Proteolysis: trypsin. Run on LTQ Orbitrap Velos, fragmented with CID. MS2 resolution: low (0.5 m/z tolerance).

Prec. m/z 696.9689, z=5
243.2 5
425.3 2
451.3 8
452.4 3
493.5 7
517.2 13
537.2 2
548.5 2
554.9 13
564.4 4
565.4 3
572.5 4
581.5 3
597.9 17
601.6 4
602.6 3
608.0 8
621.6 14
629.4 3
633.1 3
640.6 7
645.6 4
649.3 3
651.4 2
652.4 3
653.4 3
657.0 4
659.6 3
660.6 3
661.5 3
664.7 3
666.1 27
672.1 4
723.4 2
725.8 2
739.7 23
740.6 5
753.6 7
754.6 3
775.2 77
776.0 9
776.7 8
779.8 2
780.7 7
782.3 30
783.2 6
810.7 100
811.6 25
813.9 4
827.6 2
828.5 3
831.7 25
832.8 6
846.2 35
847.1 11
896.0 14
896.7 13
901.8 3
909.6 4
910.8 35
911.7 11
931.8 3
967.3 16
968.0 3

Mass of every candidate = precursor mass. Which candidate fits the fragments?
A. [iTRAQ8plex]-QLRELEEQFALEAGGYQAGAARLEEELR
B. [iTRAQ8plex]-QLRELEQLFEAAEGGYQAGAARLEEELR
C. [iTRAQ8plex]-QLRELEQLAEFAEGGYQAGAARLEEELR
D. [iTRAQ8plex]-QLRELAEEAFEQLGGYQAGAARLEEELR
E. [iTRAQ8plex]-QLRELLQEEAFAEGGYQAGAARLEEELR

A, that is, [iTRAQ8plex]-QLRELEEQFALEAGGYQAGAARLEEELR.

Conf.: 0.90
Peaks accounted for: 608.0: y11++ | 666.1: b8++ | 739.7: b9++ | 775.2: b10++ | 782.3: y14++ | 810.7: y15++ | 831.7: b11++ or b4 | 846.2: y16++ | 896.0: b12++ | 910.8: y17++ | 967.3: y18++